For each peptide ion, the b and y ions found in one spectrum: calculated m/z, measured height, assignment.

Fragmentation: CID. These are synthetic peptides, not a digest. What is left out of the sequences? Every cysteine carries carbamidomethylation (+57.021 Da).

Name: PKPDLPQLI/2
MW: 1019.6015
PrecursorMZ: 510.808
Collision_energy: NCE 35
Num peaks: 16
226.15 38 b2
245.19 17 y2
323.21 2 b3
373.24 1 y3
388.72 46 b7^2
438.23 15 b4
445.26 100 b8^2
462.28 1 y8^2
470.30 73 y4
551.32 59 b5
583.38 14 y5
648.37 4 b6
776.43 39 b7
795.46 58 y7
889.51 14 b8
923.56 2 y8

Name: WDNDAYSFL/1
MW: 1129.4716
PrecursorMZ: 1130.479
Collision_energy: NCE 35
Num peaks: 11
416.16 4 b3
529.27 8 y4
531.18 14 b4
600.30 8 y5
602.22 13 b5
715.33 3 y6
765.28 57 b6
829.37 6 y7
852.32 32 b7
944.40 3 y8
999.38 100 b8

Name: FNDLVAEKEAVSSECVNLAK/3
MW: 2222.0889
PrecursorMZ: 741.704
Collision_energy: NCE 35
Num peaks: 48
218.15 3 y2
262.12 5 b2
272.68 2 y5^2
331.23 8 y3
352.69 7 y6^2
377.15 15 b3
417.21 9 y7^2
445.28 34 y4
459.24 5 b8^2
460.73 4 y8^2
490.23 22 b4
504.24 31 y9^2
523.76 8 b9^2
544.35 26 y5
553.78 18 y10^2
559.28 18 b10^2
589.30 32 b5
608.81 51 b11^2
652.33 36 b12^2
653.82 14 y12^2
660.34 15 b6
695.85 31 b13^2
704.38 100 y6
717.87 26 y13^2
760.37 9 b14^2
782.39 23 y14^2
789.38 15 b7
817.91 73 y15^2
833.42 57 y7
840.38 32 b15^2
867.44 48 y16^2
889.92 35 b16^2
917.47 14 b8
920.45 49 y8
923.98 15 y17^2
946.94 8 b17^2
981.50 46 y18^2
1003.48 58 b18^2
1007.48 91 y9
1038.52 8 y19^2
1039.00 49 b19^2
1046.52 4 b9
1106.55 8 y10
1117.55 21 b10
1177.59 2 y11
1216.62 37 b11
1303.65 8 b12
1390.68 2 b13

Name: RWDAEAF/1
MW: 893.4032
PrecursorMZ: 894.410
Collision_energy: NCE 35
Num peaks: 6
343.19 13 b2
458.21 100 b3
529.25 16 b4
658.29 83 b5
729.33 35 b6
738.31 4 y6